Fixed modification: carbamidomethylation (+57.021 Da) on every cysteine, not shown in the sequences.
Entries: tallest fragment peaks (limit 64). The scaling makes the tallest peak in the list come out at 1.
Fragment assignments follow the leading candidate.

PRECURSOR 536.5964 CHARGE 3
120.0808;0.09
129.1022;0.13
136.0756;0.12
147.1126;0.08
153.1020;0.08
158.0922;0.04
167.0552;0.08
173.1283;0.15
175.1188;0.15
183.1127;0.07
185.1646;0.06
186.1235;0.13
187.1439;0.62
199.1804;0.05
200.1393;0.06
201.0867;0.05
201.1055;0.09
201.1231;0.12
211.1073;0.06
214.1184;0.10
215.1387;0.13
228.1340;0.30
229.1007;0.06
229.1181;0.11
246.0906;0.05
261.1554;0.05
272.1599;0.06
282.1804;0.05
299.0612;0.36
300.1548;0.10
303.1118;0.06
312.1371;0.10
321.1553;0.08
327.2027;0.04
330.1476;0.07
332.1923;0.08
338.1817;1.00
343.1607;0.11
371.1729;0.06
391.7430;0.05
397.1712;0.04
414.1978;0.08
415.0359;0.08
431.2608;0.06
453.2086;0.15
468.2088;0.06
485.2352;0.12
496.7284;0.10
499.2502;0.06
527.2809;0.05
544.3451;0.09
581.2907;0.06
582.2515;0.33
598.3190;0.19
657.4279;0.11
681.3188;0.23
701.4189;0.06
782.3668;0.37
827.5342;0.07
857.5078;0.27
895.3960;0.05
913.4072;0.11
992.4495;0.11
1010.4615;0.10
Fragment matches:
mz,ion
136.0756,imm(Y)
158.0922,y1-NH3
173.1283,internal TV-CO
175.1188,y1
183.1127,internal TV-H2O
186.1235,internal NV-CO
200.1393,a2
201.0867,internal EA
201.1055,internal PM-CO
201.1231,internal TV
211.1073,b2-NH3
214.1184,internal NV
228.1340,b2
229.1007,internal PM
229.1181,internal VE
300.1548,internal VEA
312.1371,internal PMT-H2O
321.1553,y2-NH3
327.2027,b3
330.1476,internal PMT
338.1817,y2
343.1607,internal NVE
371.1729,internal AAPM
414.1978,internal NVEA
453.2086,y3
496.7284,y8-H2O²⁺
527.2809,b5
581.2907,b6-NH3
582.2515,y4
598.3190,b6
681.3188,y5
782.3668,y6
895.3960,y7-H2O
913.4072,y7
992.4495,y8-H2O
1010.4615,y8
Putative peptide: INVEAAPMTVEDYR
ID confidence: very high, 99%
Molecular formula: C69H110N18O24S | Theoretical neutral mass: 1606.7661 Da | Error: +0.8 ppm | Matched intensity: 62% | Taxon: Acetivibrio thermocellus | Precursor neutral mass: 1606.767 Da

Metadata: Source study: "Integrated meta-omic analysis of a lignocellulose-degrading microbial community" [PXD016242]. The sample: organism: SEM1b microbial consortium (Ruminiclostridium thermocellum, Coprothermobacter proteolyticus, Methanothermobacter thermautotrophicus and others); material: cells from culture; medium: spruce cellulose medium; time: 13 h. Proteins were proteolysed with trypsin. The fragmentation method was HCD, and the measurements were made on Q Exactive.